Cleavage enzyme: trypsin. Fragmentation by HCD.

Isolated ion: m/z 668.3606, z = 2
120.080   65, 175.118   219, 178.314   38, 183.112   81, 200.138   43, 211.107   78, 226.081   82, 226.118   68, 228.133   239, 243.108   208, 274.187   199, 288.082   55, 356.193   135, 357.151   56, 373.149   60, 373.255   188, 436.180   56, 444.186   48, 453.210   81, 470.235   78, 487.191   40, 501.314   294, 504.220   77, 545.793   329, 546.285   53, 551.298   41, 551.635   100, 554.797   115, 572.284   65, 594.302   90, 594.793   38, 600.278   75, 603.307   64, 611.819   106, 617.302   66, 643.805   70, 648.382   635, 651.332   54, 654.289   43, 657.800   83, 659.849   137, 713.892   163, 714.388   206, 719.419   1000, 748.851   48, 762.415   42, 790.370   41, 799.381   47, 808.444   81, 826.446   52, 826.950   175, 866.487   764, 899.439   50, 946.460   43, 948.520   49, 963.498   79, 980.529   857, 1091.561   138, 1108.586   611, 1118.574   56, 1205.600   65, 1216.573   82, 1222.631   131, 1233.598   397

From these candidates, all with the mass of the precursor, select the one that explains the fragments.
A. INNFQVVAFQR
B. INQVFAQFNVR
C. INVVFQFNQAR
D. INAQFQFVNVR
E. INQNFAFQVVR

E, peptide INQNFAFQVVR.

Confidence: near certain, 99%
Assigned peaks:
- 175.118: y1
- 274.187: y2
- 373.255: y3
- 501.314: y4
- 648.382: y5
- 719.419: y6
- 866.487: y7
- 980.529: y8
- 1108.586: y9
- 554.797: y9^2
- 1222.631: y10
- 611.819: y10^2
- 228.133: b2
- 356.193: b3
- 470.235: b4
- 617.302: b5
- 963.498: y8-NH3
- 1091.561: y9-NH3
- 546.285: y9-NH3^2
- 1205.600: y10-NH3
- 603.307: y10-NH3^2
- 211.107: b2-NH3
- 453.210: b4-NH3
- 600.278: b5-NH3
- 200.138: a2
- 659.849: p-NH3^2
- 243.108: internal NQ
- 357.151: internal NQN
- 504.220: internal NQNF
- 120.080: imm. F